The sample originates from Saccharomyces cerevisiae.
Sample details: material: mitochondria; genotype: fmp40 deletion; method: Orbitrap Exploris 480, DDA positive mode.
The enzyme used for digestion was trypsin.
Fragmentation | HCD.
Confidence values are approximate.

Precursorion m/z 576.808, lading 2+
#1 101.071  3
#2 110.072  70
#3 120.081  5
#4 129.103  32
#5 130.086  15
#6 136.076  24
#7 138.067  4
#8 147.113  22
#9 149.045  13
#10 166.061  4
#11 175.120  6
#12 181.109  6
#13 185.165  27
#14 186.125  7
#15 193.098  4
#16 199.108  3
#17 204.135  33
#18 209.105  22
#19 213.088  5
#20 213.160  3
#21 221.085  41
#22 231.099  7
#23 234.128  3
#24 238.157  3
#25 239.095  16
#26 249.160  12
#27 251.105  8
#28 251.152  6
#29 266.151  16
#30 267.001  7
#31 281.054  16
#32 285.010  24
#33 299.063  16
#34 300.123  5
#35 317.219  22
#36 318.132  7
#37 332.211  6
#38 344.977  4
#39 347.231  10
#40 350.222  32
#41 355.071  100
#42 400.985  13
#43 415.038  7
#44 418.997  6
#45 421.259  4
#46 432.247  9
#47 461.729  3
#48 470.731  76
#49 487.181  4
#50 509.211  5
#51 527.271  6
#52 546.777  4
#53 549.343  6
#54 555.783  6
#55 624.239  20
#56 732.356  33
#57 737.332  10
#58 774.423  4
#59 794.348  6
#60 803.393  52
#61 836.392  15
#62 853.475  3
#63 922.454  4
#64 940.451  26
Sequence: VIHAGQDDLGK
Probability: 99%
Molecular formula: C49H81N15O17
Share of listed intensity explained: 54%
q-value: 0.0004
Measured neutral mass: 1151.601 Da
Specificity: one end was not made by the enzyme
Identified fragments:
- y1, 147.113
- y2, 204.135
- y3, 317.219
- y4, 432.247
- y7, 732.356
- y8, 803.393
- y9, 940.451
- y9(2+), 470.731
- y10(2+), 527.271
- b2, 213.160
- b3, 350.222
- b4, 421.259
- b8, 836.392
- y1-H2O, 129.103
- y1-NH3, 130.086
- y2-H2O, 186.125
- y9-H2O(2+), 461.729
- b3-H2O, 332.211
- a2, 185.165
- int(HA-CO), 181.109
- int(HA), 209.105
- int(IH), 251.152
- imm(Q), 101.071
- imm(H), 110.072